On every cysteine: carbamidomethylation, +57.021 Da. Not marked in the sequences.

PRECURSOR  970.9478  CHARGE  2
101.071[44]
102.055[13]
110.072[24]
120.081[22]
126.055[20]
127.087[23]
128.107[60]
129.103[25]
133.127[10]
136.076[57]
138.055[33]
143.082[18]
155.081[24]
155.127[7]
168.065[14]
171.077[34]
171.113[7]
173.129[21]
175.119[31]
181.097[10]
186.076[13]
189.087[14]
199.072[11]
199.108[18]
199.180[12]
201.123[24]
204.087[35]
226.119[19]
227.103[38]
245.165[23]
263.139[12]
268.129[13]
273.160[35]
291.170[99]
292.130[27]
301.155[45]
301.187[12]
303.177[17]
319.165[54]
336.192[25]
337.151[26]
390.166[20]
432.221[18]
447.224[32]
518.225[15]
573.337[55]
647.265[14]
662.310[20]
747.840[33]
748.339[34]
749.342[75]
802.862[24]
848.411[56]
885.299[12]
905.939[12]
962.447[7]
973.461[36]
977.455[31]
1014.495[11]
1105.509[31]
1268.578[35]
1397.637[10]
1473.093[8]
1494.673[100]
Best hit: (ac)-LYQPEYQEVSTEEQR
P(correct): 99%
Also possible: none
Modifications: acetylation on the N-terminus
Intensity explained: 63%
Backbone bonds with an ion: 11 of 14
Protein's organism: Homo sapiens
Neutral mass: 1939.881 Da
Stretches of unproven order: L1-Y2, P4-E5, T11-E12
Fragment assignments: {"101.071": "imm(Q)", "102.055": "imm(E)", "128.107": "a1", "136.076": "imm(Y)", "171.077": "internal ST-H2O", "175.119": "y1", "189.087": "internal ST", "199.108": "internal PE-CO", "226.119": "internal QP", "227.103": "internal PE", "291.170": "a2", "292.130": "internal YQ", "301.155": "b2-H2O", "303.177": "y2", "319.165": "b2", "390.166": "internal PEY", "432.221": "y3", "447.224": "b3", "518.225": "internal YQPE", "647.265": "internal PEYQE", "662.310": "y5", "747.840": "y12^2", "748.339": "y12^2 isotope", "749.342": "y6", "802.862": "y13-H2O^2", "848.411": "y7", "977.455": "y8", "1105.509": "y9", "1268.578": "y10", "1494.673": "y12"}

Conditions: The biological source of the sample is Homo sapiens. Recorded for this sample: strain: SH-SY5Y; material: cells; genotype: tetracycline-inducible TrkA expression, induced; treatment: NGF, unstimulated control (SILAC mix); method: Q Exactive, triple SILAC labelling; extract: whole proteome, fractionated; silac time points: 0, 24, 48 h; fraction: F2. The peptides come from proteins digested with trypsin. Acquired with HCD fragmentation.